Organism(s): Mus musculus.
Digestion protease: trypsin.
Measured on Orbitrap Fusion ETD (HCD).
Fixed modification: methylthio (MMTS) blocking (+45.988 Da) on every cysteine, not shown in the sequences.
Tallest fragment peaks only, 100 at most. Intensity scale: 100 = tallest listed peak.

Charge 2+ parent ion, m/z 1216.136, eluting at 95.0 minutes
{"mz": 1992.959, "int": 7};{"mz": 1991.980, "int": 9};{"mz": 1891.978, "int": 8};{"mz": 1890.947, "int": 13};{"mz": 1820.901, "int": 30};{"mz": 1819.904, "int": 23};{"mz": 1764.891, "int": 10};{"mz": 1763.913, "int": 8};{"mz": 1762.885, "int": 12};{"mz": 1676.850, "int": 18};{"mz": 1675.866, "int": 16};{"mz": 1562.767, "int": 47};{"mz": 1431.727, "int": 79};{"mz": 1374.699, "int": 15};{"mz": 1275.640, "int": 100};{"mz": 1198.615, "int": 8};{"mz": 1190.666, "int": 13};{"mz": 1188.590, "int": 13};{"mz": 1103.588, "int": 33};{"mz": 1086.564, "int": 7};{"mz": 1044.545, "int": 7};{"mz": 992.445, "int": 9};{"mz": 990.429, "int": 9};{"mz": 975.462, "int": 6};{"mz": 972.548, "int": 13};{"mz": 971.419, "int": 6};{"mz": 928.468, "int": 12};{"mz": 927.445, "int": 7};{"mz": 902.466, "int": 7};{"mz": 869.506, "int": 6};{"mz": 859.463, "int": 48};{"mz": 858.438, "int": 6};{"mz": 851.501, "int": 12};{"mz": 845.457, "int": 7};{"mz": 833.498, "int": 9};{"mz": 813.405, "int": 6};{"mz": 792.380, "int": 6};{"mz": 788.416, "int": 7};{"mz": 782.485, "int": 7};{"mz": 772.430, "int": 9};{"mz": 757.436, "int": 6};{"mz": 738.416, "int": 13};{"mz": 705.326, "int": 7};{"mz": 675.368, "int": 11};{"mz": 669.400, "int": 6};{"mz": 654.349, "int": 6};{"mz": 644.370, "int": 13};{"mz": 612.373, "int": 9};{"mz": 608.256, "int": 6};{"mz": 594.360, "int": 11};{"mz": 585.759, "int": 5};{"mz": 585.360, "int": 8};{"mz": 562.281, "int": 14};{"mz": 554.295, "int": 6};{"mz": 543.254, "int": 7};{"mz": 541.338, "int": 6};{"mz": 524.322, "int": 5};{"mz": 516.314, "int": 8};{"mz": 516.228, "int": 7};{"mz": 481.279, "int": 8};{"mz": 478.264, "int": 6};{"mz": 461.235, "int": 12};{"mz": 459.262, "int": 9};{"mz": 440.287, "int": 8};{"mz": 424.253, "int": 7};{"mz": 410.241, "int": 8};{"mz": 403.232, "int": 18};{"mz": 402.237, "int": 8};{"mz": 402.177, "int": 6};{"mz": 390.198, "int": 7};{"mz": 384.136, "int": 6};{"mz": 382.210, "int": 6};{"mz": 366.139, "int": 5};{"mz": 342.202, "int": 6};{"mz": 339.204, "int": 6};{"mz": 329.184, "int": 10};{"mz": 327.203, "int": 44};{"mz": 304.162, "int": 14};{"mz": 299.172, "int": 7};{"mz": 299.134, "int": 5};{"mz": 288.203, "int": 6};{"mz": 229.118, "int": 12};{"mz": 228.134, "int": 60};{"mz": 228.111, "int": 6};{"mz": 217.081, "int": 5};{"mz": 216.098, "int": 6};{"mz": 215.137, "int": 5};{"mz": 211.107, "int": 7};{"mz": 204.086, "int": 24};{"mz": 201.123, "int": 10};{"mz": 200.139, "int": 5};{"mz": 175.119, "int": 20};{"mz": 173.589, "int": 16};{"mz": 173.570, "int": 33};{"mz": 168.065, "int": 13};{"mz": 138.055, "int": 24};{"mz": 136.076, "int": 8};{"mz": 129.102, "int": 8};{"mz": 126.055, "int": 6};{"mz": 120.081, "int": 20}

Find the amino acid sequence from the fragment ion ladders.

At charge 2+, a precursor m/z of 1216.136 gives a neutral mass of 2430.257 Da.

For the y series, read from the C-terminus and start from water plus a proton (19.018):
y1 175.119: +156.101 = R
y2 304.162: +129.043 = E
y3 403.232: +99.070 = V
y4 516.314: +113.082 = L/I
y5 644.370: +128.056 = Q
y6 772.430: +128.060 = Q
y7 859.463: +87.033 = S
y8 972.548: +113.085 = L/I
y9 1103.588: +131.040 = M
y11 1275.640: +172.052 = a gap (could be D + G, in either order)
y12 1374.699: +99.059 = V
y13 1431.727: +57.028 = G
y14 1562.767: +131.040 = M
y15 1675.866: +113.099 = L/I
y16 1762.885: +87.019 = S
y17 1819.904: +57.019 = G
y18 1890.947: +71.043 = A
y19 1991.980: +101.033 = T
The last y ion falls 439.28 short of MH+, which corresponds to unidentified residues

b series read N-terminus first; origin at a proton (1.007):
b2 228.134: +227.127 = a gap (could be A + R, or L/I + N, or Q + V, in either order)
b3 327.203: +99.069 = V
b4 440.287: +113.084 = L/I
b5 541.338: +101.051 = T
b6 612.373: +71.035 = A
b7 669.400: +57.027 = G
b9 869.506: +200.106 = a gap (could be L/I + S, or T + V, in either order)

Reading, N- to C-terminus: (227.127 Da)VLTAGSLMGV(172.052 Da)MLSQQLVER (unresolved stretches are given as masses). Read L as L or I.

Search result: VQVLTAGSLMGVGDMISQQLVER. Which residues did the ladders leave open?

227.127 = VQ (calculated 227.127)
172.052 = GD (calculated 172.048)
Calculated mass 2430.261 Da; observed 2430.257 Da.

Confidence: 99%
Ion assignments:
* 175.119 = y1+
* 304.162 = y2+
* 403.232 = y3+
* 516.314 = y4+
* 644.370 = y5+
* 772.430 = y6+
* 859.463 = y7+
* 972.548 = y8+
* 1103.588 = y9+
* 1275.640 = y11+
* 1374.699 = y12+
* 1431.727 = y13+
* 1562.767 = y14+
* 1675.866 = y15+
* 1762.885 = y16+
* 1819.904 = y17+
* 1890.947 = y18+
* 1991.980 = y19+
* 228.134 = b2+
* 327.203 = b3+
* 440.287 = b4+
* 541.338 = b5+
* 612.373 = b6+
* 669.400 = b7+
* 869.506 = b9+
* 1086.564 = y9-NH3+
* 211.107 = b2-NH3+
* 594.360 = b6-H2O+
* 738.416 = b8-H2O+
* 851.501 = b9-H2O+
* 200.139 = a2+
* 201.123 = internal-SL
* 215.137 = internal-LT
* 216.098 = internal-SQ
* 229.118 = internal-VE
* 329.184 = internal-ISQ
* 342.202 = internal-LVE
* 1820.901 = y17+ isotope